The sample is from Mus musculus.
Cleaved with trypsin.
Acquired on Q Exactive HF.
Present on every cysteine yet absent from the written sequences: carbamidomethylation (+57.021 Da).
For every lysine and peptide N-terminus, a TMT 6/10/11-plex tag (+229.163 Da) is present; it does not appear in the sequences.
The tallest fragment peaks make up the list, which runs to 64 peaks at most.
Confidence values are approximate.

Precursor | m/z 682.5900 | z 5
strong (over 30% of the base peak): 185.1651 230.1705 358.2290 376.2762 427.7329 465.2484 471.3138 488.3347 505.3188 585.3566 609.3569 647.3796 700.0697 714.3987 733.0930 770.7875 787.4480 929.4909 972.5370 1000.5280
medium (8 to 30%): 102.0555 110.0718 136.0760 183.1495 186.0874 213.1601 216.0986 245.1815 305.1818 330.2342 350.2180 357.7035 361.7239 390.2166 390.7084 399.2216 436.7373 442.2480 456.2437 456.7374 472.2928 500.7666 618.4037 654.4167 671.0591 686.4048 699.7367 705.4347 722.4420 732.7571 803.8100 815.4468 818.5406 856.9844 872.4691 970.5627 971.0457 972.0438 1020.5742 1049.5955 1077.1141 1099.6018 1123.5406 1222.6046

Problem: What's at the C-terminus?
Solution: That is lysine (K).

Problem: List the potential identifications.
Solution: QLNETGGAVLVSAPIRPEEQDKLEK
Certainty: probable, 90%
Runners-up: none found

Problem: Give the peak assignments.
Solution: [(376.2762, "y1 +K"), (505.3188, "y2 +E"), (618.4037, "y3 +L"), (488.3347, "y4++ +K"), (787.4480, "y9++"), (970.5627, "y12++ +PIR"), (647.3796, "y12+++"), (671.0591, "y13+++ +A"), (1049.5955, "y14++ +S"), (700.0697, "y14+++"), (733.0930, "y15+++ +V"), (770.7875, "y16+++ +L"), (803.8100, "y17+++ +V"), (358.2290, "b1 +Q"), (471.3138, "b2 +L"), (585.3566, "b3 +N"), (714.3987, "b4 +E"), (815.4468, "b5 +T"), (872.4691, "b6 +G"), (929.4909, "b7 +G"), (1000.5280, "b8 +A"), (1099.6018, "b9 +V"), (856.9844, "y10-NH3++"), (330.2342, "a1"), (686.4048, "a4"), (972.5370, "a8"), (185.1651, "internal-VL-CO"), (186.0874, "internal-GGA"), (213.1601, "internal-VL"), (216.0986, "internal-TGG"), (102.0555, "immonium E"), (230.1705, "cleaved tag")]